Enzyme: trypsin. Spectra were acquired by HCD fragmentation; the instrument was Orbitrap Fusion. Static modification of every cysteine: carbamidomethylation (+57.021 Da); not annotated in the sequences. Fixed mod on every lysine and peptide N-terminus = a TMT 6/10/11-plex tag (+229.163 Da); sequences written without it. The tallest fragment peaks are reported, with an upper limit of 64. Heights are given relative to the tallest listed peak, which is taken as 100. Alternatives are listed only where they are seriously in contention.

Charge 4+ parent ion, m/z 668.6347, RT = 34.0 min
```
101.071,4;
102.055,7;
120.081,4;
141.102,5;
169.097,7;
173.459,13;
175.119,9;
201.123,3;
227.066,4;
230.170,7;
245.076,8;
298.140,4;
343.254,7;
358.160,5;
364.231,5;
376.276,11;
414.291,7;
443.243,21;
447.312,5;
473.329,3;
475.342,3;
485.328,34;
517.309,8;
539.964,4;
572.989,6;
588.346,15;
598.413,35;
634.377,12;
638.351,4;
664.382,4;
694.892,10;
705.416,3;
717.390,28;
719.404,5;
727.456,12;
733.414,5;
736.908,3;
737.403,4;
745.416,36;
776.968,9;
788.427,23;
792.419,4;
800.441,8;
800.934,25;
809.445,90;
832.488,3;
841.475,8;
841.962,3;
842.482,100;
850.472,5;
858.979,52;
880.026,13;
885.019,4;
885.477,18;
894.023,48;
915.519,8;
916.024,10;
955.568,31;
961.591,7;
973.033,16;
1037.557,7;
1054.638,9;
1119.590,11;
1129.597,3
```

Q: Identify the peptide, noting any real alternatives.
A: IAALEDLVQTLRPHPAEATLQR - 0.99

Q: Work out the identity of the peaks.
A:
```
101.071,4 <imm Q>;
102.055,7 <imm E>;
120.081,4 <none>;
141.102,5 <internal-PA-CO>;
169.097,7 <internal-PA>;
173.459,13 <none>;
175.119,9 <y1>;
201.123,3 <none>;
227.066,4 <internal-ED-H2O>;
230.170,7 <whole tag>;
245.076,8 <internal-ED>;
298.140,4 <internal-PAE>;
343.254,7 <b1>;
358.160,5 <internal-LED>;
364.231,5 <none>;
376.276,11 <none>;
414.291,7 <b2>;
443.243,21 <y8++>;
447.312,5 <none>;
473.329,3 <none>;
475.342,3 <none>;
485.328,34 <b3>;
517.309,8 <y4>;
539.964,4 <y14+++>;
572.989,6 <y15+++>;
588.346,15 <y5>;
598.413,35 <b4>;
634.377,12 <none>;
638.351,4 <y11++>;
664.382,4 <prec-NH3++++>;
694.892,10 <y12++>;
705.416,3 <none>;
717.390,28 <y6>;
719.404,5 <none>;
727.456,12 <b5>;
733.414,5 <none>;
736.908,3 <y13-NH3++>;
737.403,4 <y13-NH3++ M+1>;
745.416,36 <y13++>;
776.968,9 <b12++>;
788.427,23 <y7>;
792.419,4 <none>;
800.441,8 <y14-H2O++>;
800.934,25 <y14-NH3++>;
809.445,90 <y14++>;
832.488,3 <none>;
841.475,8 <none>;
841.962,3 <none>;
842.482,100 <b6>;
850.472,5 <y15-NH3++>;
858.979,52 <y15++>;
880.026,13 <none>;
885.019,4 <b14-H2O++>;
885.477,18 <y8>;
894.023,48 <b14++>;
915.519,8 <y16++>;
916.024,10 <y16++ M+1>;
955.568,31 <b7>;
961.591,7 <none>;
973.033,16 <y17++>;
1037.557,7 <y18++>;
1054.638,9 <b8>;
1119.590,11 <y10>;
1129.597,3 <none>
```

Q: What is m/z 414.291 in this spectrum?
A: That's b2 at m/z 414.291, in other words the first 2 residues (IA), charge 1+.

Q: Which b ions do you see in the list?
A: b1, b2, b3, b4, b5, b6, b7, b8, b12 and b14.

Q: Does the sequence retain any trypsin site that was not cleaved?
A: Count: 0.

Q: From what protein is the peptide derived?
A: UBX domain-containing protein 11 (UBXN11, Q5T124), residues 104 to 125.